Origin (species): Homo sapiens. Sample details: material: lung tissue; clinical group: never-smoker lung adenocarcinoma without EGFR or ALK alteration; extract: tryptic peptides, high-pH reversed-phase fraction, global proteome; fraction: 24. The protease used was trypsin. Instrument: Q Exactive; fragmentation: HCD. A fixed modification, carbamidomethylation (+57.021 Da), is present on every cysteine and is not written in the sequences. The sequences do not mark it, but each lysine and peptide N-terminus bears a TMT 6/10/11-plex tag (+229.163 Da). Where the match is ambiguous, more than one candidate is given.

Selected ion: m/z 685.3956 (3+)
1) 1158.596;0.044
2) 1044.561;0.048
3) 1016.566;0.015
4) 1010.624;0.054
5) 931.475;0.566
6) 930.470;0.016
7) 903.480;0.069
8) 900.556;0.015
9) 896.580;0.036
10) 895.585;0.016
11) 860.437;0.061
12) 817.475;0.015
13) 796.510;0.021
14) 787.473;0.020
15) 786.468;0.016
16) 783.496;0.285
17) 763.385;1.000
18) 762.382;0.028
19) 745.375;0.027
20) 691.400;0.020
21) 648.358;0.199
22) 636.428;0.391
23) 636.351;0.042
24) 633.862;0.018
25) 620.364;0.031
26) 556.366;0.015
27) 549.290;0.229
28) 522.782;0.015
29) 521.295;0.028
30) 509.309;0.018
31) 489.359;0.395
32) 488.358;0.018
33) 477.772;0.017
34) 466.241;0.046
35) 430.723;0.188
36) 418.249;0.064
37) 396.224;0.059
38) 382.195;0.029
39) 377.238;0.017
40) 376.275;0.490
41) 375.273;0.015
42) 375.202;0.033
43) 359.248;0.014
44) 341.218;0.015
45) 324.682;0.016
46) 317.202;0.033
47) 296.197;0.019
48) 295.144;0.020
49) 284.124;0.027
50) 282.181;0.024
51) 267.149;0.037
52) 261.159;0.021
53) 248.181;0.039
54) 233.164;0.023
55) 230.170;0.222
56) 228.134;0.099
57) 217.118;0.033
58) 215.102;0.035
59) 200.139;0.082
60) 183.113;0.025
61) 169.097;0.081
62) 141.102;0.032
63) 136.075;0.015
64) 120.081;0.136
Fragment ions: y(1)+ 376.275 | y(2)+ 489.359 | y(3)+ 636.428 | y(4)+ 783.496 | y(5)+ 896.580 | y(6)+ 1010.624 | b(1)+ 317.202 | b(2)+ 418.249 | b(3)+ 549.290 | b(4)+ 648.358 | b(5)+ 763.385 | b(6)+ 860.437 | b(7)+ 931.475 | b(8)+ 1044.561 | b(9)+ 1158.596 | y(1)-NH3+ 359.248 | b(5)-H2O+ 745.375 | a(3)+ 521.295 | a(4)+ 620.364 | a(7)+ 903.480 | a(8)+ 1016.566 | internal PA-CO 141.102 | internal PA 169.097 | internal IN-CO 200.139 | internal VD 215.102 | internal IN 228.134 | internal LF-CO 233.164 | internal LF 261.159 | internal FF-CO 267.149 | internal PAI 282.181 | internal DPA 284.124 | internal FF 295.144 | internal INL 341.218 | internal NLF 375.202 | internal PAIN 396.224 | internal PAINL 509.309 | Imm-F 120.081 | intact tag 230.170
Best hit: STMVDPAINLFFLK (prob. 0.99)
Calculated mass: 2053.1688 Da | Share of listed intensity explained: 87% | Bond coverage: 13 of 13 | Protein: Pre-mRNA-splicing regulator WTAP (WTAP, Q15007)